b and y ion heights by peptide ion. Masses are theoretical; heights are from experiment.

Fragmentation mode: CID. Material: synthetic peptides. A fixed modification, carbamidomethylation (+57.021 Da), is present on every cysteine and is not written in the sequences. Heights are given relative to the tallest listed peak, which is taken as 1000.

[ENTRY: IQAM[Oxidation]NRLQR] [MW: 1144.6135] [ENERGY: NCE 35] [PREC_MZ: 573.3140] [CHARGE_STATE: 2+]
m/z;intensity;ion
175.119;402;y1+
242.150;387;b2+
303.178;133;y2+
313.187;130;b3+
343.706;165;y5++
365.687;9;b6++
416.262;338;y3+
417.224;164;y6++
422.229;62;b7++
452.743;269;y7++
460.222;55;b4+
486.258;168;b8++
516.772;169;y8++
574.265;3;b5+
686.406;65;y5+
730.366;220;b6+
833.441;11;y6+
843.451;257;b7+
904.478;96;y7+
971.509;1000;b8+
1032.537;6;y8+

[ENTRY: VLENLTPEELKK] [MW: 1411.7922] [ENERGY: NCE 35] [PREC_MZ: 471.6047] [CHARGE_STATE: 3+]
m/z;intensity;ion
147.113;6;y1+
213.160;338;b2+
259.171;2;y4++
275.208;4;y2+
342.202;28;b3+
372.219;215;y6++
388.292;10;y3+
422.742;100;y7++
456.245;29;b4+
479.284;16;y8++
517.334;10;y4+
569.329;75;b5+
600.827;16;y10++
633.851;8;b11++
646.377;7;y5+
657.369;1000;y11++
670.377;17;b6+
743.430;246;y6+
767.430;1;b7+
844.477;37;y7+
896.472;1;b8+
957.562;9;y8+
1025.515;1;b9+
1071.604;1;y9+
1138.599;2;b10+

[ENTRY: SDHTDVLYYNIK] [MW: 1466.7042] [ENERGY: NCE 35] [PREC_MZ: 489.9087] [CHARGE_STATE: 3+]
m/z;intensity;ion
260.197;4;y2+
269.155;34;y4++
278.604;4;b5++
328.138;40;b6++
340.125;6;b3+
350.687;411;y5++
374.240;41;y3+
384.680;598;b7++
407.229;301;y6++
441.173;3;b4+
466.211;447;b8++
537.303;404;y4+
547.743;22;b9++
556.200;29;b5+
633.330;6;y10++
655.268;431;b6+
661.307;13;b11++
700.366;1000;y5+
768.352;237;b7+
813.451;58;y6+
931.416;8;b8+

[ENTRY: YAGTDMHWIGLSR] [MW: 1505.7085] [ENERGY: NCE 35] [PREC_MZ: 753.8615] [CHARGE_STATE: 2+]
m/z;intensity;ion
235.108;46;b2+
262.151;49;y2+
292.129;14;b3+
366.214;33;y6++
375.235;125;y3+
393.177;31;b4+
432.257;546;y4+
500.263;121;y8++
508.204;141;b5+
538.237;79;b9++
545.341;370;y5+
566.748;11;b10++
608.301;248;y10++
623.290;187;b11++
636.811;776;y11++
639.244;166;b6+
666.806;54;b12++
672.330;493;y12++
731.420;1000;y6+
776.303;203;b7+
868.479;607;y7+
962.383;240;b8+
999.519;501;y8+
1075.467;575;b9+
1114.546;249;y9+
1132.488;83;b10+
1215.594;36;y10+
1245.572;406;b11+
1272.615;132;y11+
1332.604;142;b12+
1343.652;5;y12+

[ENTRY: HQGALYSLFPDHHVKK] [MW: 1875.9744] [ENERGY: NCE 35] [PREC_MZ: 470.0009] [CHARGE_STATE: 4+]
m/z;intensity;ion
138.108;1;y2++
147.113;20;y1+
162.077;1;b3++
171.117;20;y4+++
197.595;23;b4++
254.137;33;b5++
255.145;2;y6+++
256.171;32;y4++
266.125;16;b2+
275.208;5;y2+
287.496;10;y7+++
323.146;18;b3+
324.701;182;y5++
335.669;61;b6++
374.214;70;y9+++
374.276;70;y3+
379.185;143;b7++
382.214;13;y6++
394.183;152;b4+
403.224;298;y10+++
430.741;497;y7++
435.727;80;b8++
456.223;115;b12+++
457.579;598;y11+++
495.273;135;y12+++
501.909;9;b13+++
504.275;547;y8++
507.267;503;b5+
509.261;120;b9++
511.335;18;y4+
534.932;27;b14+++
537.960;10;y14+++
557.788;11;b10++
560.817;205;y9++
577.630;57;b15+++
580.646;29;y15+++
604.333;1000;y10++
615.301;11;b11++
648.394;13;y5+
670.331;155;b6+
685.864;277;y11++
742.406;12;y12++
752.360;5;b13++
757.363;65;b7+
763.421;2;y6+
806.436;2;y14++
860.474;6;y7+
870.447;51;b8+
870.465;51;y15++
1017.515;3;b9+
1207.658;2;y10+

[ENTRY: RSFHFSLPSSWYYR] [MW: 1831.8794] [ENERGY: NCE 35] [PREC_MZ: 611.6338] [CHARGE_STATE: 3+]
m/z;intensity;ion
175.119;3;y1+
244.140;3;b2+
251.126;30;y3++
264.638;42;b4++
338.172;182;b5++
338.182;182;y2+
344.166;4;y4++
381.688;467;b6++
387.682;1;y5++
391.209;35;b3+
431.198;9;y6++
438.230;355;b7++
479.725;990;y7++
486.756;45;b8++
501.246;57;y3+
528.268;200;b4+
530.272;49;b9++
536.267;125;y8++
573.788;67;b10++
579.783;24;y9++
653.317;59;y10++
666.828;13;b11++
675.336;17;b5+
687.325;103;y4+
721.846;10;y11++
748.359;31;b12++
762.368;88;b6+
774.357;119;y5+
795.380;12;y12++
829.891;17;b13++
838.896;4;y13++
861.389;85;y6+
875.452;498;b7+
958.442;1000;y7+
1071.526;73;y8+
1146.569;3;b10+
1158.558;68;y9+
1305.626;6;y10+